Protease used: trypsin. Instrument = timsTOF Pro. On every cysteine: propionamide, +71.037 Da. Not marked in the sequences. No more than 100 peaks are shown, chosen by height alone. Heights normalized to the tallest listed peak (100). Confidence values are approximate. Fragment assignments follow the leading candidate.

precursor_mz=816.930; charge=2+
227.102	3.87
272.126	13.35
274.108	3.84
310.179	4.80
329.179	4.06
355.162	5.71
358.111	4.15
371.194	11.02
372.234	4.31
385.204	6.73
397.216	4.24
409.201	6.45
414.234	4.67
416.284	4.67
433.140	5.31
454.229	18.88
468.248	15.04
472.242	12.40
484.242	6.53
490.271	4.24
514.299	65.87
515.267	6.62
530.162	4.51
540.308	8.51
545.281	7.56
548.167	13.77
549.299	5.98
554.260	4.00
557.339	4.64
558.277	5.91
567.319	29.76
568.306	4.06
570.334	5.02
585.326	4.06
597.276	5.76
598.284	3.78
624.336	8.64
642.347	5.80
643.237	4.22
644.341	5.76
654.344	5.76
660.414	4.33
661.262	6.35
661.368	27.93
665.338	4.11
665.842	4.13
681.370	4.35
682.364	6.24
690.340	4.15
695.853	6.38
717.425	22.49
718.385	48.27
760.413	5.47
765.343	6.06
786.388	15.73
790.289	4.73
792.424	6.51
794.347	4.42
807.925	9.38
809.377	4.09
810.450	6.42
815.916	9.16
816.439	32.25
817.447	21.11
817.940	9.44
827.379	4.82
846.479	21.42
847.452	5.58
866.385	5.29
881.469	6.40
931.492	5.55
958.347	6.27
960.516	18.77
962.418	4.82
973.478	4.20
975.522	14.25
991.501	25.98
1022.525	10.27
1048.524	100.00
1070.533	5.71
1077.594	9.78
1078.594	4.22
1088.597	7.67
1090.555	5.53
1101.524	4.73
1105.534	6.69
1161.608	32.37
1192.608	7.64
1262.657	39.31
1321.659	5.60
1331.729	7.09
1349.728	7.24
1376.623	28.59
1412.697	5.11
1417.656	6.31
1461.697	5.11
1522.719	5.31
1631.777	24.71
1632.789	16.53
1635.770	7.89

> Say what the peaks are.
272.126 -> b(3), 371.194 -> b(4), 454.229 -> b(5)-H2O, 472.242 -> b(5), 514.299 -> y(5), 567.319 -> b(6)-H2O, 585.326 -> b(6), 624.336 -> b(7)-H2O, 642.347 -> b(7), 644.341 -> y(6)-NH3, 661.368 -> y(6), 681.370 -> y(13)++, 718.385 -> y(7), 807.925 -> parent-H2O++, 991.501 -> y(9), 1048.524 -> y(10), 1161.608 -> y(11), 1262.657 -> y(12), 1412.697 -> b(14)-NH3

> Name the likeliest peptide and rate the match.
* DGVVTIGCVGFPNVGK	confident

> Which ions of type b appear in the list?
b3, b4, b5, b6 and b7.